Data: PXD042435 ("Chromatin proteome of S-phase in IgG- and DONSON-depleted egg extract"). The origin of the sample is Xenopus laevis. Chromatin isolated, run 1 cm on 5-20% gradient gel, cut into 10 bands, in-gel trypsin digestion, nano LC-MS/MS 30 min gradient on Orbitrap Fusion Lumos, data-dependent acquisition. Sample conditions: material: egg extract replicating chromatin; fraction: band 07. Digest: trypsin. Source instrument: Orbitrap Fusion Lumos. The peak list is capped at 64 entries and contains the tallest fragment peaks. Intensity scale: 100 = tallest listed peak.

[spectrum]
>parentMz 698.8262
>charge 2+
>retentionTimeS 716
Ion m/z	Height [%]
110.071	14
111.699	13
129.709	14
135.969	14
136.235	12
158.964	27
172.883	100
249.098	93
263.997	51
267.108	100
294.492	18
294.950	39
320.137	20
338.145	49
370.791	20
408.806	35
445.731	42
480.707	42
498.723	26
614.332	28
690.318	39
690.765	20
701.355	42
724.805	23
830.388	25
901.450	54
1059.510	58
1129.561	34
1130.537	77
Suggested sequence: EHASAAQ[Deamidated]SPGSPTR
Certainty: 0.90
Close rivals: -
Modified residues: deamidation on Q7 | Formula: C56H89N19O23 | Mass error: -0.0 ppm | Share of listed intensity explained: 53% | Species: Xenopus laevis | Neutral mass: 1395.638 Da
Assignments:
267.108: b2
249.098: b2-H2O
1130.537: y12
1059.510: y11
901.450: y9
338.145: b3
701.355: y7
690.318: prec-NH3++
614.332: y6
830.388: y8
320.137: b3-H2O
110.071: immonium H